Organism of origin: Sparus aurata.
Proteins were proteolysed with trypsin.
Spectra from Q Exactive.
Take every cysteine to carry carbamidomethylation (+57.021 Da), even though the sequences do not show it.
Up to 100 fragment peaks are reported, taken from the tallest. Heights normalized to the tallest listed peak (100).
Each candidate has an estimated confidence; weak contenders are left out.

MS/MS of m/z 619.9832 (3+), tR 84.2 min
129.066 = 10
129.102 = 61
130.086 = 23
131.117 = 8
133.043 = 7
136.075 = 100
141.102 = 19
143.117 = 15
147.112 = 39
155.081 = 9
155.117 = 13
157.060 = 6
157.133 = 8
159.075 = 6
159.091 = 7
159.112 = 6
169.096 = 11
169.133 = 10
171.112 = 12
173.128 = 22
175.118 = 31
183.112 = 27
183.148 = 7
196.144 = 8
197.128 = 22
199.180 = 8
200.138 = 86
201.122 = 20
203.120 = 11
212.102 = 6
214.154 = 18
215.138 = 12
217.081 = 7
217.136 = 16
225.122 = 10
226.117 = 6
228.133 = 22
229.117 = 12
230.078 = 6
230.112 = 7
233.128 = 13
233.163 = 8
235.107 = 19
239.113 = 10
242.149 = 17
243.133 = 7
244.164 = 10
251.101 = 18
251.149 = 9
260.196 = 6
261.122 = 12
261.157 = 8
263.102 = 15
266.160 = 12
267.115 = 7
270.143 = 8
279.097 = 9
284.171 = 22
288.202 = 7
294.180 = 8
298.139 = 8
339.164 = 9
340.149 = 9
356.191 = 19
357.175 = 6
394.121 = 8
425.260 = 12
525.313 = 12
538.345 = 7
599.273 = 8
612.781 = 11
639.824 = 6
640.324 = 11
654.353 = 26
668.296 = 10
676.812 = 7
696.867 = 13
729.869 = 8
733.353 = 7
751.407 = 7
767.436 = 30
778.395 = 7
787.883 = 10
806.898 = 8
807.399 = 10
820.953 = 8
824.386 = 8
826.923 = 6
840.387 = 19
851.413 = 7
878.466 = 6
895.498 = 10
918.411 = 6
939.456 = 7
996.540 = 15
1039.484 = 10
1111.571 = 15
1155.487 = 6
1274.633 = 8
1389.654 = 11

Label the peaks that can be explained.
- y(1) +K, 147.112
- y(2) +H, 284.171
- y(4) +QL, 525.313
- y(5) +E, 654.353
- y(6) +I, 767.436
- y(7) +Q, 895.498
- y(8) +T, 996.540
- y(9) +D, 1111.571
- y(10) +Y, 1274.633
- y(11) +D, 1389.654
- b(2) +NL, 228.133
- b(3) +Q, 356.191
- y(1)-H2O, 129.102
- y(1)-NH3, 130.086
- y(2)-H2O, 266.160
- y(7)-NH3, 878.466
- y(13)-H2O^2, 806.898
- b(3)-NH3, 339.164
- a(2), 200.138
- QID internal, 357.175
- DYD internal, 394.121
- Y immonium, 136.075
- y(13)-H2O^2 13C, 807.399

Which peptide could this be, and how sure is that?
{"NLQIDYDTQIEQLHK": "very high, 99%"}

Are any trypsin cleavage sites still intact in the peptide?
No missed sites.